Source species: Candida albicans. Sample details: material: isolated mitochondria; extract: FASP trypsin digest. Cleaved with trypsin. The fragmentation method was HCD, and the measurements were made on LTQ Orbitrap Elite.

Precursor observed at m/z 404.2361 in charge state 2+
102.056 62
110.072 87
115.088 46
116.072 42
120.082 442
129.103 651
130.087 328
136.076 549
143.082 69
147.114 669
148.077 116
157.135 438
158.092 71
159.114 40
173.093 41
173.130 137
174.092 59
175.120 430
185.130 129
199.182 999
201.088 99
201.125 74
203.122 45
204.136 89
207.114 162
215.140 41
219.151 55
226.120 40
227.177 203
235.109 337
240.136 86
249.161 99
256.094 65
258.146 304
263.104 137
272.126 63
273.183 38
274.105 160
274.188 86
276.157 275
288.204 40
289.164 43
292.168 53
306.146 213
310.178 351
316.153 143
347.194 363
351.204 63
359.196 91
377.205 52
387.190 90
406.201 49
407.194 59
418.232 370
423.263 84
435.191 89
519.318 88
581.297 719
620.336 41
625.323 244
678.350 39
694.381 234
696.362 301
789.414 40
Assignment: LLYAAEK
Posterior probability: 99%
Chemical formula: C38H62N8O11
Mass error: +4.8 ppm
Share of listed intensity explained: 58%
Protein match: Mitochondrial 37S ribosomal protein MRPS28 (CAALFM_CR01370CA, A0A1D8PRY0)
Residues: 123-129
Taxon: Candida albicans
Assignments:
a2: 199.182
y5: 581.297
y1: 147.114
y1-H2O: 129.103
immonium Y: 136.076
y4: 418.232
y3: 347.194
int(YA): 235.109
y1-NH3: 130.087
y2-H2O: 258.146
y2: 276.157
y6: 694.381
int(YAA): 306.146
b2: 227.177
int(YA-CO): 207.114
int(AE): 201.088
int(YAAE): 435.191
int(AA): 143.082
int(AAE): 272.126
immonium E: 102.056
int(AA-CO): 115.088
int(AE-CO): 173.093
Probably mixed in: LASDIYK (2+, m/z 405.23): b2 185.130, y2 310.178, b4 387.190, y3 423.263, y5 625.323, y6 696.362